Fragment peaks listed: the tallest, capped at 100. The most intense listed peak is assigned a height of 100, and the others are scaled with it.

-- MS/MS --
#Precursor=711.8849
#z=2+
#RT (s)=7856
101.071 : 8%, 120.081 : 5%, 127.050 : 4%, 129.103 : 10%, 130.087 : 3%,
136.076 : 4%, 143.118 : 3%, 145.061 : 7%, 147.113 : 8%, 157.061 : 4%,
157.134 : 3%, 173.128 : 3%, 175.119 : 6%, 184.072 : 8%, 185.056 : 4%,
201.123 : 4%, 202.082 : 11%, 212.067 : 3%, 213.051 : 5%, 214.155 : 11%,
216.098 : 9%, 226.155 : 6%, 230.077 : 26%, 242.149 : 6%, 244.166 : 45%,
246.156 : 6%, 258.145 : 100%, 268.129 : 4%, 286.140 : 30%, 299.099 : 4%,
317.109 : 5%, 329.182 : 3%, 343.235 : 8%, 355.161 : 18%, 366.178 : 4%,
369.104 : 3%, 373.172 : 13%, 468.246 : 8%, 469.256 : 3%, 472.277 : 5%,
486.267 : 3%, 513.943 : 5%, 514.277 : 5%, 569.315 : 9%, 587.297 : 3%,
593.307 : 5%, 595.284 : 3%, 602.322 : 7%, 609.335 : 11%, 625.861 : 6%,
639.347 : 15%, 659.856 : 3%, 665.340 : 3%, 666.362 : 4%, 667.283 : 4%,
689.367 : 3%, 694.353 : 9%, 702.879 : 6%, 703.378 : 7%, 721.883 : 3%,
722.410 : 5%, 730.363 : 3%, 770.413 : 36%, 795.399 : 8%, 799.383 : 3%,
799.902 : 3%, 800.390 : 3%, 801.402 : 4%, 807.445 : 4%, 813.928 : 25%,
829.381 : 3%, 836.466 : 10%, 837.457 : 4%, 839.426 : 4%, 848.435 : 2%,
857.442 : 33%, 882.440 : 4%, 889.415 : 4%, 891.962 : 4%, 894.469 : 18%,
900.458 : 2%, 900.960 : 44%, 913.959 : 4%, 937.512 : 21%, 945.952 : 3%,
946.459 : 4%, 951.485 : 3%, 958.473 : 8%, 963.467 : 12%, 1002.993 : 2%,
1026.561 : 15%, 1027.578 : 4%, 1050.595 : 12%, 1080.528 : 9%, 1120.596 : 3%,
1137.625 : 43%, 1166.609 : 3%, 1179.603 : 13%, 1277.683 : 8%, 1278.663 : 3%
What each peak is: 258.145 -> a2; 244.166 -> y2; 1137.625 -> y10; 286.140 -> b2; 937.512 -> y8; 355.161 -> b3-H2O; 1179.603 -> b10; 373.172 -> b3; 1050.595 -> y9; 609.335 -> y5; 836.466 -> y7; 129.103 -> y1-H2O; 1080.528 -> b9; 216.098 -> int(TN); 569.315 -> y10²⁺; 468.246 -> b4-H2O; 343.235 -> y3; 147.113 -> y1; 145.061 -> a1; 703.378 -> parent-NH3²⁺; 625.861 -> y11²⁺; 226.155 -> y2-H2O; 702.879 -> parent-H2O²⁺; 472.277 -> y4; 722.410 -> y6; 366.178 -> int(HEV); 201.123 -> int(LS); 268.129 -> b2-H2O; 951.485 -> b8; 173.128 -> int(LS-CO); 329.182 -> int(LTN); 587.297 -> b5; 469.256 -> y8²⁺; 130.087 -> y1-NH3; 1120.596 -> y10-NH3
Candidate sequences:
1. D[Carbamidomethyl]LSLTNIHEVPK, toss-up
2. [Carbamidomethyl]-DLSLTNIHEVPK, long shot
Positional isomers that this scan does not fully resolve.

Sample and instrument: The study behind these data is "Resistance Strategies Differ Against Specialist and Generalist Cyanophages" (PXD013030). Recorded for this sample: organism: Synechococcus; treatment: cyanophage infection. Digested with trypsin. Data were collected with HCD fragmentation on Q Exactive.